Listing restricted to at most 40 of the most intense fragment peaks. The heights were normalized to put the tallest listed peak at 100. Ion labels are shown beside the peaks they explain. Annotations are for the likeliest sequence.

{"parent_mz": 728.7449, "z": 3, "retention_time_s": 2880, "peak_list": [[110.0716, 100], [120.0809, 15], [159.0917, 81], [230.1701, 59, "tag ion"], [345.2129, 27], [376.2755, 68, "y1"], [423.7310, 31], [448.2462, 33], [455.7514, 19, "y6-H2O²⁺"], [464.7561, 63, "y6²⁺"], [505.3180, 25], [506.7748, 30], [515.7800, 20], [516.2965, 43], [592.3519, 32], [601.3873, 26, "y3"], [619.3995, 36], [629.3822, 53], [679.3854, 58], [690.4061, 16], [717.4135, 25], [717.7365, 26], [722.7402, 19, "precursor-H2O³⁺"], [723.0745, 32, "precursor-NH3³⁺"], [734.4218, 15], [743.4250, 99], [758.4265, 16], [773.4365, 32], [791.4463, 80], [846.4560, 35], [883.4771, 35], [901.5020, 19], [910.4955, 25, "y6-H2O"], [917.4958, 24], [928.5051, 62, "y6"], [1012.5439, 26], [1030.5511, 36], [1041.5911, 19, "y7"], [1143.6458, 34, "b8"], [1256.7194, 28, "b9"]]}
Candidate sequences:
  (+229.16)-M(+15.99)LASPLRELDPDQPK(+229.16), fairly high
Calculated mass: 2183.2026 Da
Precursor mass error: +4.7 ppm
Share of listed intensity explained: 30%
Backbone bonds with an ion: 4 of 14
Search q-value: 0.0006
Protein: Integrator complex subunit 6-like (Ints6l, Q8BND4)
Location: 563-577
Organism: Mus musculus
Order taken from the database: M1-E8, D10-D12, Q13-P14

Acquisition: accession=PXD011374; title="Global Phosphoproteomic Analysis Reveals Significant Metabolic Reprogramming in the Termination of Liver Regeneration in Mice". Organism: Mus musculus. The sample: material: liver; extract: phosphopeptides (IMAC enrichment). The digestion used trypsin. Acquisition: HCD on Q Exactive Plus.